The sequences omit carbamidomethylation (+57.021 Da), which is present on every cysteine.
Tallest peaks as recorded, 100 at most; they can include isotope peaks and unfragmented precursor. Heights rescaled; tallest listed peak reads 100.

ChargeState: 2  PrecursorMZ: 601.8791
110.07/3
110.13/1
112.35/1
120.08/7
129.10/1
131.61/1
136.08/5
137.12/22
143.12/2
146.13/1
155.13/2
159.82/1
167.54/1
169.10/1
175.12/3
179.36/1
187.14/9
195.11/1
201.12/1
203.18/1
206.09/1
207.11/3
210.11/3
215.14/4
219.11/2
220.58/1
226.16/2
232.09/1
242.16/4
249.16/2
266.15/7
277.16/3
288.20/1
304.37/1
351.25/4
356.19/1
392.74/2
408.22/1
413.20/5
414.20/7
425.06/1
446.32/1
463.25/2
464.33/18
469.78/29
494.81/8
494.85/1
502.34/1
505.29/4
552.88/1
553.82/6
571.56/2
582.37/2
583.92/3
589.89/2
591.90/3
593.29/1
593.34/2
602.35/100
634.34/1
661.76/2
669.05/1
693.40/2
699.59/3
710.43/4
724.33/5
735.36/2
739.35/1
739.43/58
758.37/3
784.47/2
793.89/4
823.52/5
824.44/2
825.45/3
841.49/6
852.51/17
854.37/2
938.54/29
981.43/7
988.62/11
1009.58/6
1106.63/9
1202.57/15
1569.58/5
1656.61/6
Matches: {"TLK[Label:13C(6)15N(2)]IPAMTIAK[Label:13C(6)15N(2)]": "99%"}
Modifications: a heavy SILAC label on K3 and a heavy SILAC label on K11; Formula: C42[13C]12H99N9[15N]4O14S; Theoretical neutral mass: 1201.7439 Da; Precursor error: -0.2 ppm; Bonds covered: 5 of 10; From protein: 60 kDa heat shock protein, mitochondrial (HSPD1, P10809); Location: 471-481; Taxon: Homo sapiens; Residues whose order the peaks leave open: T1-L2, P5-I9
Peak identities:
ion	m/z
y1-H2O	137.12
y1	155.13
a2	187.14
b2	215.14
y2	226.16
b3	351.25
b4-H2O	446.32
b4	464.33
y9²⁺	494.81
y7	739.43
y8	852.51
y9	988.62

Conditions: The sample originates from Homo sapiens. The sample: strain: Jurkat T cells with heavy-labelled Raji B cells; material: PD-1-OST affinity-purified complexes from cell lysate; extract: Strep-Tactin affinity purification. For digestion, trypsin was used. MS/MS acquired on Orbitrap Fusion Lumos. Note that fragments of known charge are reported as if singly charged.